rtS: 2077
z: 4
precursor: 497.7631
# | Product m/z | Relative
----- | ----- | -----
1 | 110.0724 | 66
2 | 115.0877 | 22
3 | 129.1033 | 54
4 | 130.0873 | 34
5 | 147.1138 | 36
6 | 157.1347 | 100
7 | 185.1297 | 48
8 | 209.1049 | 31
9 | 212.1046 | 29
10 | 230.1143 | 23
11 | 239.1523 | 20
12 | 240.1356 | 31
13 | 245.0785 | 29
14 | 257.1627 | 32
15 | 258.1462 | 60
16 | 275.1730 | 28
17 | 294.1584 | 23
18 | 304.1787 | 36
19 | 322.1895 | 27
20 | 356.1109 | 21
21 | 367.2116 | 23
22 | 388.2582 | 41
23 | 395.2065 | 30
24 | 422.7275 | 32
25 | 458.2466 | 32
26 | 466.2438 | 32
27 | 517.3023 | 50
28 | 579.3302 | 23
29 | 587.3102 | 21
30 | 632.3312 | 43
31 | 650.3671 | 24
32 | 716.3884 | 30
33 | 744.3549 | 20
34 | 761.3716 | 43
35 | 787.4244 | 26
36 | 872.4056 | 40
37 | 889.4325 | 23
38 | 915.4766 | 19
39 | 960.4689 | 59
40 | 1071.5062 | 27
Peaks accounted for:
147.11 → y1+
275.17 → y2+
388.26 → y3+
517.30 → y4+
632.33 → y5+
761.37 → y6+
889.43 → y7+
960.47 → y8+
185.13 → b2+
579.33 → b6+
650.37 → b7+
367.21 → b11+++
129.10 → y1-H2O+
130.09 → y1-NH3+
257.16 → y2-H2O+
258.15 → y2-NH3+
872.41 → y7-NH3+
1071.51 → y9-NH3+
157.13 → a2+
209.10 → internal HA
212.10 → internal AAS-H2O
230.11 → internal AAS
245.08 → internal ED
322.19 → internal HAL
395.21 → internal ASVH
110.07 → imm(H)
Proposed peptide: LAASVHALHQAQEDELQK - 99%
Elemental formula: C85H138N26O29
Precursor mass error: +5.5 ppm
Bonds covered: 11 of 17
Taxon: Homo sapiens
Observed mass: 1987.023 Da

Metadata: The biological material was derived from Homo sapiens. Protein cleavage by trypsin. Fragmentation = HCD.